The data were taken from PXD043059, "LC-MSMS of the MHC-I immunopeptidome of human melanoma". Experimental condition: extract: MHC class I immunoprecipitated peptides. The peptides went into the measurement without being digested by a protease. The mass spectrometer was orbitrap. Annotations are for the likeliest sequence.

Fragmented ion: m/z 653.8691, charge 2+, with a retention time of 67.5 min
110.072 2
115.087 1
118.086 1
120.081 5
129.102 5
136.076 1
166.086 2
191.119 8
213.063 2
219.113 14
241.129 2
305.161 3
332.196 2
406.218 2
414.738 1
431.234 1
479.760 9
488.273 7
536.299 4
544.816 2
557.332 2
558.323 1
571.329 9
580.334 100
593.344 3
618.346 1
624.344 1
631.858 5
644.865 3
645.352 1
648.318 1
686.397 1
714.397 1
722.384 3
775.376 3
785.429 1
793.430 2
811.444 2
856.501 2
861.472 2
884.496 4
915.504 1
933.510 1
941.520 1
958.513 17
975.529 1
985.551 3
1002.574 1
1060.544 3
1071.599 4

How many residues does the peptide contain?
Its length is 11 residues.

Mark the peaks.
{"166.086": "y1 +F", "593.344": "y5", "722.384": "y6 +E", "975.529": "y8 +PR", "488.273": "y8^2", "544.816": "y9^2 +L", "618.346": "y10^2 +F", "219.113": "b2 +AF", "332.196": "b3 +L", "714.397": "b6 +PRE", "785.429": "b7 +A", "884.496": "b8 +V", "985.551": "b9 +T", "571.329": "b10^2 +R", "305.161": "y2-NH3", "861.472": "y7-NH3", "431.234": "y7-NH3^2", "958.513": "y8-NH3", "479.760": "y8-NH3^2", "1071.599": "y9-NH3", "536.299": "y9-NH3^2", "191.119": "a2", "686.397": "a6", "856.501": "a8", "644.865": "precursor-H2O^2", "645.352": "precursor-NH3^2", "120.081": "Imm-F"}

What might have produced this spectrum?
{"AFLPREAVTRF": "99%"}